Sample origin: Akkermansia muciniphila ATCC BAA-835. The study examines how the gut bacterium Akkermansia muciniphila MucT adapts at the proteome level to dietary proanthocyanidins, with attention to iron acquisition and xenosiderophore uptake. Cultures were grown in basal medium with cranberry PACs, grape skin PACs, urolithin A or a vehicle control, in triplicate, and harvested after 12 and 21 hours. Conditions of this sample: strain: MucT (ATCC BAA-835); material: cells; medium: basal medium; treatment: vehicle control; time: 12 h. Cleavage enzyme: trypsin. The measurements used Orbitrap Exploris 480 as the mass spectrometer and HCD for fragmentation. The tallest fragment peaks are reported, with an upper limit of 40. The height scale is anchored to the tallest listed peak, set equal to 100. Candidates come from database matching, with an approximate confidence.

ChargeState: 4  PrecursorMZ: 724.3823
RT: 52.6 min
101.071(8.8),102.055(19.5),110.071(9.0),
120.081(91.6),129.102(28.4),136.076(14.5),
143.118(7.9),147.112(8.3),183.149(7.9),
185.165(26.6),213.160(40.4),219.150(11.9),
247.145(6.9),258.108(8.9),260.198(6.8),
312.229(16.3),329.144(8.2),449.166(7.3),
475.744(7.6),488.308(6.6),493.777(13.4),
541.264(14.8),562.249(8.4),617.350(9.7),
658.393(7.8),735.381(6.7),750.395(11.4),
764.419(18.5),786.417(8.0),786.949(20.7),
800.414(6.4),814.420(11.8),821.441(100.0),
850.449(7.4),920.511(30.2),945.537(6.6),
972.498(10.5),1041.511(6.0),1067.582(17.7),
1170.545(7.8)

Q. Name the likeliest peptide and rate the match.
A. VLVFAQGDAAKAAQEAGAEFVGFEDLIK
Match confidence: high, 99%

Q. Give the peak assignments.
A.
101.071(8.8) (imm(Q)),102.055(19.5) (imm(E)),110.071(9.0) (?),
120.081(91.6) (imm(F)),129.102(28.4) (y1-H2O),136.076(14.5) (?),
143.118(7.9) (?),147.112(8.3) (y1),183.149(7.9) (?),
185.165(26.6) (a2),213.160(40.4) (b2),219.150(11.9) (int VF-CO),
247.145(6.9) (int VF),258.108(8.9) (int QE),260.198(6.8) (y2),
312.229(16.3) (b3),329.144(8.2) (int AQE),449.166(7.3) (int GFED),
475.744(7.6) (?),488.308(6.6) (y4),493.777(13.4) (?),
541.264(14.8) (?),562.249(8.4) (?),617.350(9.7) (y5),
658.393(7.8) (b6),735.381(6.7) (?),750.395(11.4) (b15(2+)),
764.419(18.5) (y6),786.417(8.0) (?),786.949(20.7) (?),
800.414(6.4) (?),814.420(11.8) (b17(2+)),821.441(100.0) (y7),
850.449(7.4) (?),920.511(30.2) (y8),945.537(6.6) (?),
972.498(10.5) (?),1041.511(6.0) (?),1067.582(17.7) (y9),
1170.545(7.8) (?)